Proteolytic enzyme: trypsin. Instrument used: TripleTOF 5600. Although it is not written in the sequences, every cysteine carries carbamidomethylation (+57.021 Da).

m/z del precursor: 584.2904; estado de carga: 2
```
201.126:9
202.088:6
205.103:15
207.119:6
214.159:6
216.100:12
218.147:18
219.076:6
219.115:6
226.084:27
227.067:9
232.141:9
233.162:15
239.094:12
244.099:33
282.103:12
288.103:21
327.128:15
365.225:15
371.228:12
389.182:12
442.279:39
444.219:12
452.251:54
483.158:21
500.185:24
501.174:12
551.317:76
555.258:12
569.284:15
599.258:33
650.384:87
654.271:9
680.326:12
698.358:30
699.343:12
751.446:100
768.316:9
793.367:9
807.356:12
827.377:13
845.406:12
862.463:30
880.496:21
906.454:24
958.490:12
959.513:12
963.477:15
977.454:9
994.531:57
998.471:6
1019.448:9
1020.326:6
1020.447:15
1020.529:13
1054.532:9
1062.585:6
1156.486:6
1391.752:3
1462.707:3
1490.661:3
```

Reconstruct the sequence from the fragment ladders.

For the precursor at m/z 584.2904 in charge state 2+, the neutral mass is 1166.566 Da.

Reading from the C-terminal end, the y series starts at water plus a proton (19.018):
y2 218.147: +199.129 = a gap that fits A + K (order open)
y3 365.225: +147.078 = F
y4 452.251: +87.026 = S
y5 551.317: +99.066 = V
y6 650.384: +99.067 = V
y7 751.446: +101.062 = T
y9 994.531: +243.085 = a gap that fits D + Q, or E + N, or G + W (order open)
From the final y ion to the full peptide (MH+): 173.04 = M with the terminal +42.01

Reading, N- to C-terminus: [Acetyl]-M<gap 243.085>TVVSF<gap 199.129> (unresolved stretches are given as masses).

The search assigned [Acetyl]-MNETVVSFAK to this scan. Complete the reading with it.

Gap 243.085 -> NE (243.086)
Gap 199.129 -> AK (199.132)
Whole peptide: calculated 1166.564 Da, measured 1166.566.

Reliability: 99%
Peak labels:
y2	218.147
y3	365.225
y4	452.251
y5	551.317
y6	650.384
y7	751.446
y9	994.531
b2	288.103
y2-NH3	201.126
y8-H2O	862.463
b4-H2O	500.185
b4-NH3	501.174
b5-H2O	599.258
internal FA	219.115